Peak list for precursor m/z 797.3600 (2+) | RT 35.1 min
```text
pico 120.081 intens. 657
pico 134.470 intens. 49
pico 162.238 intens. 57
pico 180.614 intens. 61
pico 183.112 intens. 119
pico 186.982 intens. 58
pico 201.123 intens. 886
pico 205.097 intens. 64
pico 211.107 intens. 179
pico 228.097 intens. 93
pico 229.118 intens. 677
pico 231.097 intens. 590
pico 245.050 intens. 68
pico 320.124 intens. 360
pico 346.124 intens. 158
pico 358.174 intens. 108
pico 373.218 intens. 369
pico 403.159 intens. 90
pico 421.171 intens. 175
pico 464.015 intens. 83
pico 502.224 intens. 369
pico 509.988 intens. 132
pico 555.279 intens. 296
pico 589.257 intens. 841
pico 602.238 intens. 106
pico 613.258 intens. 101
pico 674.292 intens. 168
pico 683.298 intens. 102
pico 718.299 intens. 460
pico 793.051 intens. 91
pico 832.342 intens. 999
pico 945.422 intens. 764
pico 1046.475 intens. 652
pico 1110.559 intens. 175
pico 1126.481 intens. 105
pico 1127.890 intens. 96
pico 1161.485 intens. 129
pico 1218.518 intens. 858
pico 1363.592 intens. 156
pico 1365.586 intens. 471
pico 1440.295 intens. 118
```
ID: EVFGDTLNESRDPD (probable, 90%)
Modified residues: none
Chemical formula: C66H100N18O28
Calculated monoisotopic mass: 1592.6954 Da
Order not shown by the fragments: E1-V2, G4-D5, P13-D14
Matched peaks: 231.097 = y2 +PD; 346.124 = y3 +D; 502.224 = y4 +R; 589.257 = y5 +S; 718.299 = y6 +E; 832.342 = y7 +N; 945.422 = y8 +L; 1046.475 = y9 +T; 1218.518 = y11 +GD; 1365.586 = y12 +F; 683.298 = y12^2+; 229.118 = b2 +EV; 674.292 = y12-H2O^2+; 211.107 = b2-H2O; 358.174 = b3-H2O; 201.123 = a2; 205.097 = FG internal; 320.124 = FGD internal; 421.171 = FGDT internal; 120.081 = F immonium

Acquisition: Derived from Homo sapiens. Fragmentation = HCD.